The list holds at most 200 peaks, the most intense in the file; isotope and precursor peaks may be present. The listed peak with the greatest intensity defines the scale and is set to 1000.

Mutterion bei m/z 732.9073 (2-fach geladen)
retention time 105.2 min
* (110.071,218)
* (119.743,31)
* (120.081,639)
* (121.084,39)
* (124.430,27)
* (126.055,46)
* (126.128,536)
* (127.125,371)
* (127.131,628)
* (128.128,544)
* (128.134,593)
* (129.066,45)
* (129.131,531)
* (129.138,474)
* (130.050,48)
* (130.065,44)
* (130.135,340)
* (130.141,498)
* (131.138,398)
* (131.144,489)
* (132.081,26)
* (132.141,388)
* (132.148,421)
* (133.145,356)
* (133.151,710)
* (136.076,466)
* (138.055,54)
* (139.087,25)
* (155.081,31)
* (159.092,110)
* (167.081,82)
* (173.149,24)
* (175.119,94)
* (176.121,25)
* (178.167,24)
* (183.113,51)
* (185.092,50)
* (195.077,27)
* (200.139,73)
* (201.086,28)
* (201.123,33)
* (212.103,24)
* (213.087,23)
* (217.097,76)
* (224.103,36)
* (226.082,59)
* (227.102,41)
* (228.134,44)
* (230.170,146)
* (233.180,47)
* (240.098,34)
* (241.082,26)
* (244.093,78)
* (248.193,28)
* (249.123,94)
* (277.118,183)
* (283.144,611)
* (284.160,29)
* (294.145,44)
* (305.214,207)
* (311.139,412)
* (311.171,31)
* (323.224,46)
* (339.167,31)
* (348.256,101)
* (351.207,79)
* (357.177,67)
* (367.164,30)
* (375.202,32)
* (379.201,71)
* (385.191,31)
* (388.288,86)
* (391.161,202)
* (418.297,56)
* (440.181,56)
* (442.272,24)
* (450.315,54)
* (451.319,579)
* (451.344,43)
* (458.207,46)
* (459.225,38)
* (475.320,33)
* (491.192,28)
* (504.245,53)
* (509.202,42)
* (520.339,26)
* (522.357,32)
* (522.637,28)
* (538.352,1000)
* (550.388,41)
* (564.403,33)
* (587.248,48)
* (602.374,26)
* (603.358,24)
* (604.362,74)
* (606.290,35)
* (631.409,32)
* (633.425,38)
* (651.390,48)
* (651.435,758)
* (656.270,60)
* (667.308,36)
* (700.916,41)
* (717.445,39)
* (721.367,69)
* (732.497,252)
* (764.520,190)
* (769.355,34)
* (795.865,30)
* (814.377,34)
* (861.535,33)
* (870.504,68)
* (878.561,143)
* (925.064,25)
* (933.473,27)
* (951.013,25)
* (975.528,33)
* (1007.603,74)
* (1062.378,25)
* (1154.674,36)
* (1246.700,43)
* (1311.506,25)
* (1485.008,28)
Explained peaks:
* 451.319 = y1 +K(tmtpro)
* 538.352 = y2 +S
* 651.435 = y3 +L
* 764.520 = y4 +L
* 878.561 = y5 +N
* 1007.603 = y6 +E
* 1154.674 = y7 +F
* 311.139 = b2 +FY
* 458.207 = b3 +F
* 587.248 = b4 +E
* 814.377 = b6 +NL
* 520.339 = y2-H2O
* 633.425 = y3-H2O
* 861.535 = y5-NH3
* 283.144 = a2
* 183.113 = LS-H2O internal
* 200.139 = NL-CO internal
* 201.123 = LS internal
* 226.082 = EN-H2O internal
* 228.134 = NL internal
* 244.093 = EN internal
* 249.123 = FE-CO internal
* 277.118 = FE internal
* 339.167 = ENL-H2O internal
* 357.177 = ENL internal
* 391.161 = FEN internal
* 440.181 = YFE internal
* 504.245 = FENL internal
* 120.081 = immonium F
* 136.076 = immonium Y
* 305.214 = tag ion
* 126.128 = tag reporter
* 127.125 = tag reporter
* 127.131 = tag reporter
* 128.128 = tag reporter
* 128.134 = tag reporter
* 129.131 = tag reporter
* 129.138 = tag reporter
* 130.135 = tag reporter
* 130.141 = tag reporter
* 131.138 = tag reporter
* 131.144 = tag reporter
* 132.141 = tag reporter
* 132.148 = tag reporter
* 133.145 = tag reporter
* 133.151 = tag reporter
* 121.084 = immonium F M+1
Rank 1: FYFENLLSK(tmtpro)
Posterior probability: 0.99
PTMs: a TMTpro tag on K9
Molecular formula: C65[13C]7H106N12[15N]2O18
Calculated mass: 1463.7985 Da
Mass error: +1.1 ppm
Intensity explained: 79%
Bond coverage: 7 of 8
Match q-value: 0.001
Observed mass: 1463.800 Da

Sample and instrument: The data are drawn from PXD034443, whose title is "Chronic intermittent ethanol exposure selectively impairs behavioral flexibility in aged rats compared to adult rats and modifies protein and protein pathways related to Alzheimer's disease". The origin of the sample is Rattus norvegicus. Experimental condition: material: hippocampus; time: aged (70 weeks old at start); extract: phosphopeptide enrichment; tmt mix: ethanol gavage and water gavage rats; fraction: 5. The proteins underwent trypsin digestion. Instrument used: Q Exactive HF.